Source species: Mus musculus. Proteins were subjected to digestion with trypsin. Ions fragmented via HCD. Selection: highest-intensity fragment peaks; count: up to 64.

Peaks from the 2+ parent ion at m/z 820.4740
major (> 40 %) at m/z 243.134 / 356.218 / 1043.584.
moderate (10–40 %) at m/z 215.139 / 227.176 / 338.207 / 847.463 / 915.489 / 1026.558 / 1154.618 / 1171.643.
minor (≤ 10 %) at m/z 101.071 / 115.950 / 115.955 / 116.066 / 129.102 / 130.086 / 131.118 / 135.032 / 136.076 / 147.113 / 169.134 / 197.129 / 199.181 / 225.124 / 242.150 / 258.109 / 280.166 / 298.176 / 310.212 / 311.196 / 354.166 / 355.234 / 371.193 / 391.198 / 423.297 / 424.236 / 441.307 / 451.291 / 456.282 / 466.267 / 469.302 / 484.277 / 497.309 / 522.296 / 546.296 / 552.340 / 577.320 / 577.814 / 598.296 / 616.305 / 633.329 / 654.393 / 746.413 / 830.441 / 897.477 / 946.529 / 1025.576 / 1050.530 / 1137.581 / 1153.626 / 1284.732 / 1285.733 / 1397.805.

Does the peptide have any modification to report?
No, nothing to report.

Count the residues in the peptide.
It contains 14 residues.

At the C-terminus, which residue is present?
Lysine (K)

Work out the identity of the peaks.
147.11 [y1+], 546.30 [y4+], 633.33 [y5+], 746.41 [y6+], 847.46 [y7+], 424.24 [y7++], 946.53 [y8+], 1043.58 [y9+], 522.30 [y9++], 1171.64 [y10+], 1284.73 [y11+], 1397.81 [y12+], 243.13 [b2+], 356.22 [b3+], 469.30 [b4+], 129.10 [y1-H2O+], 130.09 [y1-NH3+], 616.31 [y5-NH3+], 830.44 [y7-NH3+], 1025.58 [y9-H2O+], 1026.56 [y9-NH3+], 1153.63 [y10-H2O+], 1154.62 [y10-NH3+], 577.32 [y10-H2O++], 577.81 [y10-NH3++], 225.12 [b2-H2O+], 338.21 [b3-H2O+], 451.29 [b4-H2O+], 215.14 [a2+], 441.31 [a4+], 169.13 [int. PV-CO], 197.13 [int. PV], 199.18 [int. LL-CO], 227.18 [int. LL], 242.15 [int. LQ], 280.17 [int. PVT-H2O], 298.18 [int. PVT], 355.23 [int. LLQ], 654.39 [int. PVTISR], 101.07 [Imm-Q], 1285.73 [y11+ iso1]

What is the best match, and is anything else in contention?
1. ELLLQPVTISRNEK [99%]

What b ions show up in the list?
b2, b3 and b4.

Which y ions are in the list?
y1, y4, y5, y6, y7, y8, y9, y10, y11 and y12.

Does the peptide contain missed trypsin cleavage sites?
1, after R11.